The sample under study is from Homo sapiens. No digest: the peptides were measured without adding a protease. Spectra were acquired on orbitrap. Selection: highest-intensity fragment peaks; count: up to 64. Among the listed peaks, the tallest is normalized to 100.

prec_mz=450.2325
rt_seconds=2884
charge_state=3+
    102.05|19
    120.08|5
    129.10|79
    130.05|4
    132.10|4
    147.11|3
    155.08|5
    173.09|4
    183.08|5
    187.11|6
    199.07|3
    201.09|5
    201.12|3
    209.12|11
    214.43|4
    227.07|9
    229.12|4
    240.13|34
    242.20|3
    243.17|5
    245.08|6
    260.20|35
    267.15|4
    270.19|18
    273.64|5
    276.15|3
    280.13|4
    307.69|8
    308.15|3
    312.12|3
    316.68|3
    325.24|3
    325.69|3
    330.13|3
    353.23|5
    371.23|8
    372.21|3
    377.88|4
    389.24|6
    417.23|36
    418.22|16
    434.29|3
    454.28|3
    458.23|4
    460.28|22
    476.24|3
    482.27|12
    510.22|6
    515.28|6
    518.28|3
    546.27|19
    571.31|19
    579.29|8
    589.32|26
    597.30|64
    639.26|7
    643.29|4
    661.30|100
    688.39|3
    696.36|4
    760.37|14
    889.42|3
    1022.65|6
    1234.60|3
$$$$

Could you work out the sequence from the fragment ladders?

Taking the precursor at m/z 450.2325 with its charge of 3+, we get a neutral mass of 1347.676 Da.

Reading from the C-terminal end, the y series starts at water plus a proton (19.018):
y1 132.10: +113.08 = L/I
y2 260.20: +128.10 = K
y3 389.24: +129.04 = E
y4 460.28: +71.04 = A
y5 589.32: +129.04 = E
y6 688.39: +99.07 = V
Remaining mass between the last y ion and MH+: 660.29 = a gap of unknown composition

The b-ion series, read from the N-terminus, with a start of 1.007 (one proton):
b2 270.19: +269.18 = a gap that may be L/I + R (this step gives no order)
b3 417.23: +147.04 = M(+15.99)
b4 546.27: +129.04 = E
b5 661.30: +115.03 = D
b6 760.37: +99.07 = V

From these steps alone: [gap 269.18]M[+15.9949]EDVEAEKL. Leu and Ile weigh the same, so both are written L.

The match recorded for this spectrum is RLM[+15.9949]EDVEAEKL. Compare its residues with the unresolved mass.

269.18 Da is RL, whose residues add up to 269.185.
Its calculated mass is 1347.670 Da, and the precursor gives 1347.676.

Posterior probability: 99%
Ion assignments: {"661.30": "b5+", "597.30": "b5-CH4SO+", "417.23": "b3+", "260.20": "y2+", "589.32": "y5+", "460.28": "y4+", "546.27": "b4+", "571.31": "y5-H2O+", "270.19": "b2+", "760.37": "b6+", "482.27": "b4-CH4SO+", "209.12": "b3++", "227.07": "ED-H2O internal", "371.23": "y3-H2O+", "245.08": "ED internal", "389.24": "y3+", "183.08": "EA-H2O internal", "243.17": "y2-NH3+", "273.64": "b4++", "201.09": "EA internal", "353.23": "b3-CH4SO+", "132.10": "y1+", "643.29": "b5-H2O+", "173.09": "EA-CO internal", "229.12": "VE internal", "458.23": "EAEK internal", "696.36": "b6-CH4SO+", "242.20": "a2+", "330.13": "EAE internal", "688.39": "y6+", "201.12": "VE-CO internal", "518.28": "a4+", "372.21": "y3-NH3+", "312.12": "EAE-H2O internal"}